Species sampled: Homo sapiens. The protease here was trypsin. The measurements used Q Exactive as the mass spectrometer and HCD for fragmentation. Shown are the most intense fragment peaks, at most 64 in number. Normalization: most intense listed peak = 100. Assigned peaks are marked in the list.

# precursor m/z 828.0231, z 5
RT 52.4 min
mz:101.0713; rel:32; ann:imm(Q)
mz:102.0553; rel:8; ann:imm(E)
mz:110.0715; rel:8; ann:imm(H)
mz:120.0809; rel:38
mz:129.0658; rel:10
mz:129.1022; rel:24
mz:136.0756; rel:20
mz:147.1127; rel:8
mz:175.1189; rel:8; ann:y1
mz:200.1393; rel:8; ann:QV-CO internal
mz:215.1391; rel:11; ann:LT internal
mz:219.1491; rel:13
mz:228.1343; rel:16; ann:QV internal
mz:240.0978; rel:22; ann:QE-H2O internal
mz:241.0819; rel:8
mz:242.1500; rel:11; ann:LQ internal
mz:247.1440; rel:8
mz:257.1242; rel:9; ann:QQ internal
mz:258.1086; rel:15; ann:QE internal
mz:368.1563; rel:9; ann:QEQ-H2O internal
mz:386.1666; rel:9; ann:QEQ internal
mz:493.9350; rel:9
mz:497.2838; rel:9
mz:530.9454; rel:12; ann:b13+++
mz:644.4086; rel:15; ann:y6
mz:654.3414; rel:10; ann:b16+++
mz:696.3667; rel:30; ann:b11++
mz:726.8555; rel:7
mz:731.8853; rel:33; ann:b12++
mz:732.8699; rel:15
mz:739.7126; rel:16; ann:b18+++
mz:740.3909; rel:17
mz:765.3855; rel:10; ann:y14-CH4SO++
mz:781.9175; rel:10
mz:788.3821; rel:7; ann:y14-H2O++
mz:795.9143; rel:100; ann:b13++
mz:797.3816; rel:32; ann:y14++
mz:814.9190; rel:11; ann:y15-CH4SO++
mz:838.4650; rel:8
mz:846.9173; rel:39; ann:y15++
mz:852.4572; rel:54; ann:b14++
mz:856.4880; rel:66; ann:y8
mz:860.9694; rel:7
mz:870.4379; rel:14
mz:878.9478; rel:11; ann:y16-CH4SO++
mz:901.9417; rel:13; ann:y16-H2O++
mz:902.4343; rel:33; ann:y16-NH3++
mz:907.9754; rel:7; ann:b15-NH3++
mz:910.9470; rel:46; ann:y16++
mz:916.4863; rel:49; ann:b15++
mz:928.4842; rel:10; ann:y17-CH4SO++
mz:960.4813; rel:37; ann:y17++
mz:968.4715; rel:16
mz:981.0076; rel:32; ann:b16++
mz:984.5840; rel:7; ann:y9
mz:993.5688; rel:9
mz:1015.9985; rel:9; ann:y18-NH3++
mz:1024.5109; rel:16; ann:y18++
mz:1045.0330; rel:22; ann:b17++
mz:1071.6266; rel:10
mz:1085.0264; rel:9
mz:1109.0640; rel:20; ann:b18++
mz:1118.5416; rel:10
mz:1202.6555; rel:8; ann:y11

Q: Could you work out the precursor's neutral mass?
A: Computed: 4135.079 Da. Method: (m/z − 1.00728) × 5.

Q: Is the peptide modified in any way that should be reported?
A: Yes, report oxidation on M23.

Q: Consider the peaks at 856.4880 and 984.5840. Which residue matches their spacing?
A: Difference 128.0960, in line with lysine (K) (residue mass 128.0950).

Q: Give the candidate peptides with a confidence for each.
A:
  KVHEEEIRELQAQLQEQQVQVEM(+15.99)DMSKPDLTAALR - fairly confident, 85%
  KVHEEEIRELQAQLQEQQVQVEMDM(+15.99)SKPDLTAALR - doubtful, 10%
Positional isomers that this scan does not fully resolve.

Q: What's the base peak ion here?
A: The peak at m/z 795.9143 belongs to b13++, i.e. the first 13 residues (KVHEEEIRELQAQ), charge 2+.

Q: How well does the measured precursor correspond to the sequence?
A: The calculated m/z is 828.0208, so the error is +2.7 ppm.

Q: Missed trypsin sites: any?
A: Cleavage was missed after K1 and R8, for a total of 2.

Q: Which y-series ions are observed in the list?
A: y1, y6, y8, y9, y11, y14, y15, y16, y17 and y18.